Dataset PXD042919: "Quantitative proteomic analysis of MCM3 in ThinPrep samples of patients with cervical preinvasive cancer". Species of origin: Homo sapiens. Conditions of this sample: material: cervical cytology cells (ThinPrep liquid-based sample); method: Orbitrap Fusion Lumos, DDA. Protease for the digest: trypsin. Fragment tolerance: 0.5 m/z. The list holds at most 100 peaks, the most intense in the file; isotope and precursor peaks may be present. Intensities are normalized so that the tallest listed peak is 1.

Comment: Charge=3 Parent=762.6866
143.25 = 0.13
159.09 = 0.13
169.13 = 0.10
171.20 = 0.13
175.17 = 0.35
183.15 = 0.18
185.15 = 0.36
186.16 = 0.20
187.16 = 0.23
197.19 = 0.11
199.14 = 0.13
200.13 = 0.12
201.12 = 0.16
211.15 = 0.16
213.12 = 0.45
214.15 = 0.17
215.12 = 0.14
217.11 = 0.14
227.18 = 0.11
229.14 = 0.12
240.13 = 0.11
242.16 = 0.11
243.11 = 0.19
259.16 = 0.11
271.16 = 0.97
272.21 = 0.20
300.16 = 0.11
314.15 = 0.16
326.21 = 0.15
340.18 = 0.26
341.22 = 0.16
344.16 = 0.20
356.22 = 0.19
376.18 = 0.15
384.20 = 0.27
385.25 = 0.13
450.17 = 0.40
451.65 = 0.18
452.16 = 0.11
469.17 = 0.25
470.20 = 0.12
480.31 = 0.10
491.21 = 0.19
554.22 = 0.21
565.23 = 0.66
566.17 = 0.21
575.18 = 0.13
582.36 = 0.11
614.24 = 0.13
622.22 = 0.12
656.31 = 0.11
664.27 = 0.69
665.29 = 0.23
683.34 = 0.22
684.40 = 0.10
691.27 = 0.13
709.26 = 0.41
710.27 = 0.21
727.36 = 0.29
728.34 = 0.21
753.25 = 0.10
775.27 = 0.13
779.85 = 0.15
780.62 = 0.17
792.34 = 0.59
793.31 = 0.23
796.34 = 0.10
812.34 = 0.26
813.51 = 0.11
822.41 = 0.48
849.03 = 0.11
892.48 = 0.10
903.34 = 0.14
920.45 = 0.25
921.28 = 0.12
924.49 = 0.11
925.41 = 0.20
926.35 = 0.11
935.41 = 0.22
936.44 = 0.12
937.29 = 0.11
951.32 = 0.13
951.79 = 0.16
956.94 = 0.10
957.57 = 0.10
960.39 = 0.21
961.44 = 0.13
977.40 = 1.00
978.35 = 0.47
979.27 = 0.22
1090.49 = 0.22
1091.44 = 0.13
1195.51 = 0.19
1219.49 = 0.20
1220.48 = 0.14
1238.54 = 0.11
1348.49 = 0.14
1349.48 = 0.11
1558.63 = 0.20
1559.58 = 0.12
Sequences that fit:
1. AAQLPDMPLEELGQQVDC[Carbamidomethyl]DR as its M+1 isotope (confidence 65%)
2. AAQLPDMPLEELGQ[Deamidated]QVDC[Carbamidomethyl]DR (confidence 15%)
3. AAQLPDMPLEELGQQ[Deamidated]VDC[Carbamidomethyl]DR (confidence 5%)
Protein match: Mucin-5B (MUC5B, Q9HC84)
Species: Homo sapiens
Neutral mass: 2285.038 Da (M+1 peak)
Annotated peaks (top candidate):
y1: 175.17
y3: 450.17
y4: 565.23
y5: 664.27
y6: 792.34
y7: 920.45
y8: 977.40
y9: 1090.49
y10: 1219.49
y13: 1558.63
y13^2: 779.85
b3: 271.16
b4: 384.20
b7: 727.36
b11: 1195.51
b13^2: 683.34
y6-NH3: 775.27
y8-NH3: 960.39
b7-H2O: 709.26
a3: 243.11
a4: 356.22
y7-NH3 or y15^2: 903.34
y4 isotope: 566.17
y5 isotope: 665.29
b7-H2O isotope: 710.27
y6 isotope: 793.31
y7 isotope: 921.28
y8-NH3 isotope: 961.44
y8 isotope: 978.35
y9 isotope: 1091.44
y10 isotope: 1220.48
y13 isotope: 1559.58